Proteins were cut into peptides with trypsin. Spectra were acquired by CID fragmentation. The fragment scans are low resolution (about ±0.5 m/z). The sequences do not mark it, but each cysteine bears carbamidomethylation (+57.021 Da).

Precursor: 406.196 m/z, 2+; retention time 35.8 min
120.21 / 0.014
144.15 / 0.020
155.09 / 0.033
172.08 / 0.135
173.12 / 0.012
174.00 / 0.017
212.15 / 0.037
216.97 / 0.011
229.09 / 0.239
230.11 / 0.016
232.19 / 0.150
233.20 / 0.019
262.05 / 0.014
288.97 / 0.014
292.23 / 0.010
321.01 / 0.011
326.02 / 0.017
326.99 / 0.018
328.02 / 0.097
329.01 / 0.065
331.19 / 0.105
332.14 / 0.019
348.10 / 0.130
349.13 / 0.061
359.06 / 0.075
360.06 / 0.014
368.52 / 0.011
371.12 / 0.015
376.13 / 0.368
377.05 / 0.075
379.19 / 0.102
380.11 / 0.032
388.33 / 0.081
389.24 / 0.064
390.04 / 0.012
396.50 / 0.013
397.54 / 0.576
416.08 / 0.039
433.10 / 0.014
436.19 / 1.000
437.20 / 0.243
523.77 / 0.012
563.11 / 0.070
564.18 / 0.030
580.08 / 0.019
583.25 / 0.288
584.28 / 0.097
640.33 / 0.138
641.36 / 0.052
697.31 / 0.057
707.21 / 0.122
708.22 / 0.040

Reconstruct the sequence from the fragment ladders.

Neutral mass 810.377 Da (precursor m/z 406.196, 2+).

y ions in order from the C-terminus, measured from water plus a proton (19.018):
y2 232.19: +213.17 = possibly G + R, or N + V (order not shown)
y3 379.19: +147.00 = F
y4 436.19: +57.00 = G
y5 583.25: +147.06 = F
y6 640.33: +57.08 = G
y7 697.31: +56.98 = G
From the last y ion to the whole peptide (MH+): 114.07 = N

b series (read from the N-terminus; start 1.007, a proton):
b2 172.08: +171.07 = possibly G + N (order not shown)
b3 229.09: +57.01 = G
b4 376.13: +147.04 = F

Sequence with mass gaps: NGGFGF<gap 213.17>.

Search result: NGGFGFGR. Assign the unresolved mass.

The gap of 213.17 is GR, calculated 213.123.
Total: 810.377 Da calculated, 810.377 Da from the precursor.

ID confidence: very strong, 99%
Peaks accounted for: y4 at 436.19; prec-H2O 2+ at 397.54; b4 at 376.13; y5 at 583.25; y4 isotope at 437.20; b3 at 229.09; y2 at 232.19; y6 at 640.33; b2 at 172.08; y3 at 379.19; y5 isotope at 584.28; b4 isotope at 377.05; b4-NH3 at 359.06; b6-NH3 at 563.11; y7 at 697.31; y6 isotope at 641.36; b5-NH3 at 416.08; b3-NH3 at 212.15; b2-NH3 at 155.09; y3 isotope at 380.11; b6-NH3 isotope at 564.18; b4-NH3 isotope at 360.06